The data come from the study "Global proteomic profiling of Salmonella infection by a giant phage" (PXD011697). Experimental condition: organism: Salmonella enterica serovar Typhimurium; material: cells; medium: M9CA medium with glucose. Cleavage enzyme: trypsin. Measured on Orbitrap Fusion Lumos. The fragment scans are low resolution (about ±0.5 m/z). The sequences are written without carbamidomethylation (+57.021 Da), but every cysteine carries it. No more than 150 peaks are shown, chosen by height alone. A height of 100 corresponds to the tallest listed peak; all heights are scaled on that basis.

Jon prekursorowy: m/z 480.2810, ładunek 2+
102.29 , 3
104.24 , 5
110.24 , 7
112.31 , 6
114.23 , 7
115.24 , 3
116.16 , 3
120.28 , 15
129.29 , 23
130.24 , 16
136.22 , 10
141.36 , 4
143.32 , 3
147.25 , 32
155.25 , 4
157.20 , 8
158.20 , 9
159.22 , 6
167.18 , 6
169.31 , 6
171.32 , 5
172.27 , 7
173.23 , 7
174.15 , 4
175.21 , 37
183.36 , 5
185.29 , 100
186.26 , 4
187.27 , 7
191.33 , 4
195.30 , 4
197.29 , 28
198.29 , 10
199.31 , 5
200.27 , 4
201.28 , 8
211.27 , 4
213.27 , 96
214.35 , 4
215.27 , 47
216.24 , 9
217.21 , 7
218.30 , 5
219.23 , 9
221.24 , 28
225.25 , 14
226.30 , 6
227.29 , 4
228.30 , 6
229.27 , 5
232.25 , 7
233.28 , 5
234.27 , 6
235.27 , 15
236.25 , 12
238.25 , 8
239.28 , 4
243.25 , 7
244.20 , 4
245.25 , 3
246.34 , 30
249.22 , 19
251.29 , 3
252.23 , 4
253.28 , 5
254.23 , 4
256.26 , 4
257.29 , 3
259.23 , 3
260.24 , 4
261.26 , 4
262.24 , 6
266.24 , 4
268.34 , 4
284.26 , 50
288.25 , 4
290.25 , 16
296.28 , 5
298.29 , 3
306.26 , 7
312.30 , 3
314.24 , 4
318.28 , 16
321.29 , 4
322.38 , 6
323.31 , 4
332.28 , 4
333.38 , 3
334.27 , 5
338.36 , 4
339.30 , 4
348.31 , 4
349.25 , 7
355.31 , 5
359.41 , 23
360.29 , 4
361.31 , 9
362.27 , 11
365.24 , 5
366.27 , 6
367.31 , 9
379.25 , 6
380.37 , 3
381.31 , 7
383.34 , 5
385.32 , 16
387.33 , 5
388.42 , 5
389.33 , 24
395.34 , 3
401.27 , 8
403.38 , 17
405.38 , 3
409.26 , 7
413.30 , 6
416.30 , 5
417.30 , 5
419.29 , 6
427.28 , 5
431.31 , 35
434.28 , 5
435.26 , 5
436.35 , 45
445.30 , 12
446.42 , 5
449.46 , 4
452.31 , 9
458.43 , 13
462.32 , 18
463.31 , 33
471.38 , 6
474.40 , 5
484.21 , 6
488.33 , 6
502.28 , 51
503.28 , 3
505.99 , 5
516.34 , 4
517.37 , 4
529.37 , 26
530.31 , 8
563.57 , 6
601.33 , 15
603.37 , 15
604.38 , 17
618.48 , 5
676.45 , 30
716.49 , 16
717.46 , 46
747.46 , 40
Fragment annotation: y1 147.25, y2 246.34, y3 359.41, y4 458.43, y5 529.37, y6 676.45, y7 747.46, b2 213.27, b3 284.26, b4 431.31, b5 502.28, b6 601.33, y1-H2O 129.29, b3-H2O 266.24, a2 185.29, immonium F 120.28, y3 isotope 360.29, b5 isotope 503.28, y5 isotope 530.31
Assignment: (+26)-ADAFAVIVK, high
Modified residues: an acetaldehyde adduct on the N-terminus
Calculated monoisotopic mass: 958.5488 Da
Bond coverage: 7 of 8
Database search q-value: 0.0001